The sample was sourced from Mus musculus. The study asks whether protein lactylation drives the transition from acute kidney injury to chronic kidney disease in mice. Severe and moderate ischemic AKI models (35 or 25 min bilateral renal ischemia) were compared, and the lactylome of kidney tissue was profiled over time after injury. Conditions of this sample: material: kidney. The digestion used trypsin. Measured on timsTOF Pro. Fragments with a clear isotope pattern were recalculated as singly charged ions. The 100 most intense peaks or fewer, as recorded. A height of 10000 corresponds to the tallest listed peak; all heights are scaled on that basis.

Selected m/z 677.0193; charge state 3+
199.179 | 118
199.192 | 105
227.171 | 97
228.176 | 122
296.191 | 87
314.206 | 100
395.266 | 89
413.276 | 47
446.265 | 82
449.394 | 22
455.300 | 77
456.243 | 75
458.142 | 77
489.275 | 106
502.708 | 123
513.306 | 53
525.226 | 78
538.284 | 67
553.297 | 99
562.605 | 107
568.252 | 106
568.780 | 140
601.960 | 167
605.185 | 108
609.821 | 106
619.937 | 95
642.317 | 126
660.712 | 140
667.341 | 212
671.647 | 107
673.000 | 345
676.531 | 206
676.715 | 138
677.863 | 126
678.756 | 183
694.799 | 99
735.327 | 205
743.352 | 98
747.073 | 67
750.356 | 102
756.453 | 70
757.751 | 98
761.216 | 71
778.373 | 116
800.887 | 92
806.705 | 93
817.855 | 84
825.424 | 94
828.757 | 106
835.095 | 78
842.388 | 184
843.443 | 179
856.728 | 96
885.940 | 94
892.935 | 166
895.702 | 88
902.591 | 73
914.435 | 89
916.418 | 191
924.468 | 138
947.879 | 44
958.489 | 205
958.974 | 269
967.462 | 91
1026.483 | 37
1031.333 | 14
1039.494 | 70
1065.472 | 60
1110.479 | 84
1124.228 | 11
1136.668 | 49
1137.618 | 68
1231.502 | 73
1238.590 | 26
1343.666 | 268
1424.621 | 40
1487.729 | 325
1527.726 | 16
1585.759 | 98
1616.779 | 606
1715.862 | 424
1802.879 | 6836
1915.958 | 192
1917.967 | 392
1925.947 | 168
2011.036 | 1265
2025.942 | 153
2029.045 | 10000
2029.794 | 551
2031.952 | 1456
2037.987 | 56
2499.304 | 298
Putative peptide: ILSVEK[+86.0368]HPDADSLYVEK [40%]
Measured neutral mass: 2028.036 Da
Peak assignments: 538.284 = y4 | 924.468 = y8 | 1039.494 = y9 | 568.780 = y10++ | 1487.729 = y12 | 1616.779 = y13 | 1715.862 = y14 | 1802.879 = y15 | 1915.958 = y16 | 958.489 = y16++ | 314.206 = b3 | 413.276 = b4 | 756.453 = b6 | 553.297 = b9++ | 892.935 = y15-H2O++ | 296.191 = b3-H2O | 395.266 = b4-H2O | 199.179 = a2 | 2029.045 = precursor